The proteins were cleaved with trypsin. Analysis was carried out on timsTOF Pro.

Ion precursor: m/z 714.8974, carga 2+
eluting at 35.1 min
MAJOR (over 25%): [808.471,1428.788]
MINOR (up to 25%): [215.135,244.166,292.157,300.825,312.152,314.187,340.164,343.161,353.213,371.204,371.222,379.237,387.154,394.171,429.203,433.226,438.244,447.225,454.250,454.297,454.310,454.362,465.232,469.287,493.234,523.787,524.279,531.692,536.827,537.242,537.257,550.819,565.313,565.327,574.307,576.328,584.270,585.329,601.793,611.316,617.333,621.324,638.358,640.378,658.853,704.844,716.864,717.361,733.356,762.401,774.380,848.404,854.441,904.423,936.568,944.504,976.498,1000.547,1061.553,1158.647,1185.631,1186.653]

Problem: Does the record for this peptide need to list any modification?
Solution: No, none.

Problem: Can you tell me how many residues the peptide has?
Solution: Length: 12 residues.

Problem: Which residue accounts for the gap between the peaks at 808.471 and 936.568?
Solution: The spacing of 128.097 matches lysine (K), whose residue mass is 128.095.

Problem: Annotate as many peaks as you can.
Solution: [(244.166, "y2 +PK"), (454.297, "y4 +PL"), (640.378, "y5 +W"), (808.471, "y7 +PA"), (936.568, "y8 +K"), (1186.653, "y10 +SY"), (493.234, "b4"), (621.324, "b5 +K"), (1185.631, "b10"), (585.329, "y10-NH3++"), (312.152, "b3-H2O"), (215.135, "a2"), (465.232, "a4"), (1428.788, "p"), (565.313, "internal-PAWPL")]

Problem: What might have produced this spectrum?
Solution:
1. LESYKPAWPLPK (0.99)

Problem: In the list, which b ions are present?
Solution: b4, b5 and b10.

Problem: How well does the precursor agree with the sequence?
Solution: The mass error is -0.7 ppm, as the calculated m/z is 714.8979.